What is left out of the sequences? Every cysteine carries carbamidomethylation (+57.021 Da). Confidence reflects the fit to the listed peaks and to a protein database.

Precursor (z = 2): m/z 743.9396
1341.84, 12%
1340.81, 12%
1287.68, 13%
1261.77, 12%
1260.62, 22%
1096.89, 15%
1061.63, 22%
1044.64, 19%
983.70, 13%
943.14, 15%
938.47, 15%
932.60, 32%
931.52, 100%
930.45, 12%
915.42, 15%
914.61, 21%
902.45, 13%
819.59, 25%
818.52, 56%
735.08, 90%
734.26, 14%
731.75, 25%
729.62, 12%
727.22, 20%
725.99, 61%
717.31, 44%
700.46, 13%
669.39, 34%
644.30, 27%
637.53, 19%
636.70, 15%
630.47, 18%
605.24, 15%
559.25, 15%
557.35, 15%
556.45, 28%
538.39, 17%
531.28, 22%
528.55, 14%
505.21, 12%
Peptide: LIDTLLTSVEAALK [0.99]
Chemical formula: C67H119N15O22; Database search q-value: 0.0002; Observed mass: 1485.865 Da; Order taken from the database: D3-T4, E10-L13
Identified fragments: 531.28 [y5], 538.39 [b5-18], 556.45 [b5], 630.47 [y6], 669.39 [b6], 700.46 [y7-17], 717.31 [y7], 735.08 [precursor-18(2+)], 818.52 [y8], 819.59 [y8 iso1], 931.52 [y9], 932.60 [y9 iso1], 938.47 [b9-18], 1044.64 [y10], 1260.62 [y12], 1261.77 [y12 iso1], 1340.81 [b13], 1341.84 [b13 iso1]

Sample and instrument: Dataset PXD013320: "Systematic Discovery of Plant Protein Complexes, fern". The sample was prepared from Ceratopteris richardii. The sample: run type: fraction series; material: frond extract; extract: native extract, size exclusion chromatography. The protein sample was treated with trypsin for digestion. Tandem mass spectra were obtained on Orbitrap Fusion. Fragments were measured at unit resolution, so match them within 0.5 m/z.